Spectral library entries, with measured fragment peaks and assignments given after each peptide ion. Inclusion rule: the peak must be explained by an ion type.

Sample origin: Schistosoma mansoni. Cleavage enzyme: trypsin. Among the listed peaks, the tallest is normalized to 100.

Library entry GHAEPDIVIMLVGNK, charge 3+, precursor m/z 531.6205
110.070 [26] = imm. H
129.102 [58] = y1-H2O
130.086 [15] = y1-NH3
147.113 [27] = y1
185.092 [15] = internal-PD-CO
185.164 [24] = internal-IV-CO
195.088 [44] = b2
213.087 [34] = internal-PD
213.159 [17] = internal-IV
217.136 [37] = internal-IM-CO
244.128 [9] = y2-NH3
245.131 [47] = internal-IM
261.156 [25] = y2
266.124 [38] = b3
301.150 [10] = y3-NH3
318.177 [66] = y3
326.171 [9] = internal-PDI
358.215 [11] = internal-IML
367.172 [9] = a4
395.166 [74] = b4
417.245 [52] = y4
607.246 [65] = b6
661.370 [59] = y6
692.336 [22] = a7
702.317 [10] = b7-H2O
720.328 [100] = b7
774.452 [41] = y7
791.402 [9] = a8
819.397 [63] = b8
932.485 [13] = b9
Conf.: 99%

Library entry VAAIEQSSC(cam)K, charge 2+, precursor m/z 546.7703
84.045 [11] = imm. E-H2O
84.081 [98] = imm. K-NH3
86.097 [86] = imm. L/I
101.071 [6] = imm. Q
101.108 [7] = imm. K
102.055 [12] = imm. E
129.102 [100] = y1-H2O
130.086 [20] = y1-NH3
133.043 [5] = imm. C(cam)
143.118 [37] = a2
147.113 [32] = y1
171.112 [54] = b2
242.149 [22] = b3
307.143 [15] = y2
394.175 [13] = y3
481.207 [18] = y4
592.241 [12] = y5-NH3
609.265 [8] = y5
720.293 [17] = y6-H2O
738.309 [25] = y6
851.389 [10] = y7
922.425 [13] = y8
993.467 [6] = y9
Conf.: 99%

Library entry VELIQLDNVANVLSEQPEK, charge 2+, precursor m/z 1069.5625
147.113 [13] = y1
185.165 [8] = internal-VL-CO
199.108 [7] = internal-PE-CO
199.180 [16] = internal-LI-CO
201.123 [30] = a2
213.159 [14] = internal-VL
215.139 [5] = internal-EL-CO
227.102 [12] = internal-PE
227.175 [7] = internal-LI
229.118 [100] = b2
242.149 [23] = internal-IQ
243.134 [8] = internal-EL
258.144 [7] = y2-H2O
276.156 [6] = y2
285.156 [8] = internal-NVA
342.202 [61] = b3
343.162 [5] = internal-LDN
355.233 [10] = internal-LIQ
357.177 [16] = internal-QLD
373.208 [54] = y3
427.292 [5] = a4
455.288 [8] = b4
470.261 [7] = internal-IQLD
483.260 [11] = y4-H2O
484.236 [26] = y4-NH3
501.265 [10] = y4
583.344 [5] = b5
630.313 [11] = y5
717.339 [43] = y6
830.423 [32] = y7
929.493 [11] = y8
1043.532 [18] = y9
1114.577 [43] = y10
1327.688 [10] = y12
1442.695 [25] = y13
1555.780 [13] = y14
1666.837 [7] = y15-NH3
1667.827 [10] = y15-NH3 13C
Conf.: 90%

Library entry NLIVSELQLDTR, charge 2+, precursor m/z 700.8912
101.071 [4] = imm. Q
102.055 [4] = imm. E
175.119 [19] = y1
185.164 [11] = internal-IV-CO
199.180 [6] = internal-LI-CO
200.139 [100] = a2
201.123 [5] = internal-LD-CO
211.107 [3] = b2-NH3
213.159 [5] = internal-IV
217.081 [5] = internal-SE
227.175 [3] = internal-LI
228.134 [63] = b2
229.117 [4] = internal-LD
242.149 [7] = internal-LQ
259.138 [7] = y2-NH3
276.166 [80] = y2
313.222 [3] = a3
323.207 [5] = b3-H2O
324.191 [5] = b3-NH3
330.166 [4] = internal-SEL
341.218 [44] = b3
391.193 [5] = y3
429.236 [3] = internal-IVSE
458.223 [4] = internal-SELQ
504.277 [4] = y4
615.308 [3] = y5-NH3
632.335 [8] = y5
745.422 [19] = y6
874.461 [9] = y7
943.479 [4] = y8-H2O
961.491 [61] = y8
1042.555 [5] = y9-H2O
1060.562 [74] = y9
1173.646 [32] = y10
Conf.: 99%

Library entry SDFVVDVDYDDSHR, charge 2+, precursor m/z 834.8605
120.081 [100] = imm. F
136.076 [19] = imm. Y
175.119 [45] = y1
187.107 [6] = internal-VD-CO
203.066 [16] = b2
215.102 [5] = internal-VD
219.149 [15] = internal-FV-CO
247.144 [7] = internal-FV
314.172 [15] = internal-VVD
322.140 [5] = a3
350.134 [75] = b3
399.209 [39] = y3
421.207 [9] = a4
449.203 [15] = b4
514.237 [31] = y4
629.263 [7] = y5
792.327 [45] = y6
907.354 [32] = y7
1006.424 [39] = y8
1121.447 [52] = y9
1220.518 [53] = y10
Conf.: 99%